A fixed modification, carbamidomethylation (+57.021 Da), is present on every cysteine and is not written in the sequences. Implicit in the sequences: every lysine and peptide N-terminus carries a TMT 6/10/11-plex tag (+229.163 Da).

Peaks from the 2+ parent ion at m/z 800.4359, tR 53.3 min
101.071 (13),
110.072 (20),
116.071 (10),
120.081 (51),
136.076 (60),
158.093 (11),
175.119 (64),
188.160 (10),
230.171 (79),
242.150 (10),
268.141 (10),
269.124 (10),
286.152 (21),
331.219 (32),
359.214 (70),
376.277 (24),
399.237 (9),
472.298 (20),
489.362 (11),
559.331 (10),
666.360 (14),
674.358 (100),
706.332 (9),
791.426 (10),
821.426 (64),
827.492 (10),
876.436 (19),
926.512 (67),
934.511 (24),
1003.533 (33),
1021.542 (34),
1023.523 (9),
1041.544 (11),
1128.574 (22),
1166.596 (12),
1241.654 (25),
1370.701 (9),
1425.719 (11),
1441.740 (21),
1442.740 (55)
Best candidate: ELSDFISYLQR, 99%
Modified residues: only the fixed ones | Chemical formula: C70[13C]4H115N16[15N]O22 | Explained intensity: 79% | Backbone bonds with an ion: 8 of 10 | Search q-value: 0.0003 | Protein: Protein disulfide-isomerase A3 (PDIA3, P30101) | Protein positions: 472-482 | Species: Homo sapiens | Stretches of unproven order: Y8-Q10
Marked peaks:
ion	m/z
y1	175.119
y5	666.360
y7	926.512
y8	1041.544
y9	1128.574
y10	1241.654
b1	359.214
b2	472.298
b3	559.331
b4	674.358
b5	821.426
b6	934.511
b7	1021.542
y1-17	158.093
y2-17	286.152
y3-17	399.237
y8-18	1023.523
b7-18	1003.533
b8-18	1166.596
a1	331.219
precursor-18(2+)	791.426
int. LQ	242.150
imm. Q	101.071
imm. F	120.081
imm. Y	136.076
tag ion	230.171

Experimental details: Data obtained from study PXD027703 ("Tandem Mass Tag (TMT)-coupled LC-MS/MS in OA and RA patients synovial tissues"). The sample is from Homo sapiens. The sample: run type: fraction series; material: synovial tissue; mixed groups: rheumatoid arthritis pools and osteoarthritis pools; extract: high pH reversed-phase peptide fraction. Peptides were generated by digestion with trypsin. Acquisition details: instrument Q Exactive, fragmentation HCD.